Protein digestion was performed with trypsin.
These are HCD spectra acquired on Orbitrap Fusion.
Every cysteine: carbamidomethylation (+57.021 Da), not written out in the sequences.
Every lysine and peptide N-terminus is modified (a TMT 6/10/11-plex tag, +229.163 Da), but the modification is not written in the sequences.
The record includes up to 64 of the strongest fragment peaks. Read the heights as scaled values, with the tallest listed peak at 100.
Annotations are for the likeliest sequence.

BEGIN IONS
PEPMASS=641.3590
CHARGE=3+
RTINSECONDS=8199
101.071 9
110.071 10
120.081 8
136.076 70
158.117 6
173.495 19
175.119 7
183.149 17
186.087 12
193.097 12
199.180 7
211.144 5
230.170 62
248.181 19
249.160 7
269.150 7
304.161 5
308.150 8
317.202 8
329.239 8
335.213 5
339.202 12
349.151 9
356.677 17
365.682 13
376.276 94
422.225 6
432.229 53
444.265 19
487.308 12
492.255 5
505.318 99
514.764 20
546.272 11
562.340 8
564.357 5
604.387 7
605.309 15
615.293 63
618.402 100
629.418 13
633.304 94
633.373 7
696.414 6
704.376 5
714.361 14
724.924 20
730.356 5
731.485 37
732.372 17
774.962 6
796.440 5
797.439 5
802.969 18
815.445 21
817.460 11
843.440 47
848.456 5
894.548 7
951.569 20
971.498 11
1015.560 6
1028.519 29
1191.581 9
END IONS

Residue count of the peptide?
Length: 14 residues.

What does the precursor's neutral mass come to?
Taking the proton mass 1.00728 off the m/z and then multiplying by 3 gives 1921.055 Da.

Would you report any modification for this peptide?
Yes, as follows: deamidation on N2.

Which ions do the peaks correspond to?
[(618.402, "y3"), (505.318, "y2"), (376.276, "y1"), (633.304, "b5"), (136.076, "immonium Y"), (615.293, "b5-H2O"), (230.170, "cleaved tag"), (432.229, "b2"), (843.440, "b7"), (731.485, "y4"), (1028.519, "b9"), (815.445, "a7"), (951.569, "y6"), (183.149, "int(PI-CO)"), (605.309, "a5"), (339.202, "int(PIQ)"), (186.087, "int(QG)"), (487.308, "y2-H2O"), (971.498, "b8"), (546.272, "b4"), (349.151, "int(QGY)"), (1191.581, "b10"), (101.071, "immonium Q"), (317.202, "b1"), (894.548, "y5"), (730.356, "b6"), (211.144, "int(PI)")]

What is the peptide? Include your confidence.
SN[Deamidated]GGSPIQGYIIEK - very high

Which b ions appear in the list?
b1, b2, b4, b5, b6, b7, b8, b9 and b10.

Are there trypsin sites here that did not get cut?
Missed sites: 0.